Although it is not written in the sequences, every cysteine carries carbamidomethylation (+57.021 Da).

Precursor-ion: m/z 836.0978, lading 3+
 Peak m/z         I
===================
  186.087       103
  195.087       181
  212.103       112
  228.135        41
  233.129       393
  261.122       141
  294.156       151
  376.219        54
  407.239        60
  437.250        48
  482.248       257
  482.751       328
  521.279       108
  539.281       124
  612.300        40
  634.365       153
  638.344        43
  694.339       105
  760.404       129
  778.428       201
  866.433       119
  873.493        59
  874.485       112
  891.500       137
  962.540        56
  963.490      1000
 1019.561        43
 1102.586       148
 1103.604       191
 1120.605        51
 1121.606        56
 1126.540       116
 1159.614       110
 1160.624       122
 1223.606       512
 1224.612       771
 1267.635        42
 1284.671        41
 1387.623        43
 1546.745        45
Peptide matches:
#1 GHVINIGSIAGTYPYPGGNVYGATK, probability 0.99
Chemical formula: C114H172N30O34 | Theoretical neutral mass: 2505.2652 Da | Bond coverage: 17 of 24 | Protein: Short-chain dehydrogenase/reductase SDR (RAM_35405, A0A9R0UC49) | Taxon: Amycolatopsis mediterranei | Order taken from the database: G1-H2, G7-S8, G17-N19, G22-K25
Identified fragments:
195.087  b2
212.103  int PGG
228.135  int IN
233.129  int YP-CO
261.122  int YP
294.156  b3
376.219  y4
407.239  b4
437.250  b9-H2O^2
482.248  y10^2
521.279  b5
539.281  y5
612.300  y12^2
634.365  b6
638.344  y6
760.404  b8-H2O
778.428  b8
866.433  y9
873.493  b9-H2O
874.485  b9-NH3
891.500  b9
962.540  b10
963.490  y10
1019.561  b11
1102.586  b12-H2O
1120.605  b12
1121.606  b12+i
1126.540  y11
1223.606  y12
1224.612  y12+i

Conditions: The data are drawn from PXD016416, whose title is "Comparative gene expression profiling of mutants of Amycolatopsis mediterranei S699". The sample was prepared from Amycolatopsis mediterranei S699. Recorded for this sample: material: cells. Enzyme: trypsin. Run on Q Exactive.